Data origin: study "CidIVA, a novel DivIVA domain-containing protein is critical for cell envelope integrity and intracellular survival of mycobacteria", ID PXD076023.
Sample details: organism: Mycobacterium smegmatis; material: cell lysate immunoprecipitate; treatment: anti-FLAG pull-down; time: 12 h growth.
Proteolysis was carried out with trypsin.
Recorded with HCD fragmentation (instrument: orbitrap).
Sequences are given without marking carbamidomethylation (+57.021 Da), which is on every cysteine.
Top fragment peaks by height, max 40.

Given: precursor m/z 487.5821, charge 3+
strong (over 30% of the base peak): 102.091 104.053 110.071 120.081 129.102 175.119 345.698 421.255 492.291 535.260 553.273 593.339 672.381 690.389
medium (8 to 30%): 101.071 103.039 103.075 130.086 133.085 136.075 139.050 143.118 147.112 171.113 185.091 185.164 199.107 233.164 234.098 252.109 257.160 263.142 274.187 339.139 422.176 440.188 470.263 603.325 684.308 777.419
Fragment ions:
  104.053 immonium M
  110.071 immonium H
  120.081 immonium F
  171.113 int(PT-28)
  175.119 y1
  185.091 int(SP)
  199.107 int(PT)
  234.098 b3-18
  252.109 b3
  257.160 y2-17
  274.187 y2
  339.139 b4
  345.698 y6^2
  421.255 y3
  422.176 b5-18
  440.188 b5
  492.291 y4
  535.260 b6-18
  553.273 b6
  593.339 y5
  672.381 y6-18
  684.308 b7
  690.389 y6
  777.419 y7
Rank 1: GGHSTLMSPTAFVR 0.99
Monoisotopic mass: 1459.7242 Da
Matched intensity: 75%
Neutral mass: 1459.724 Da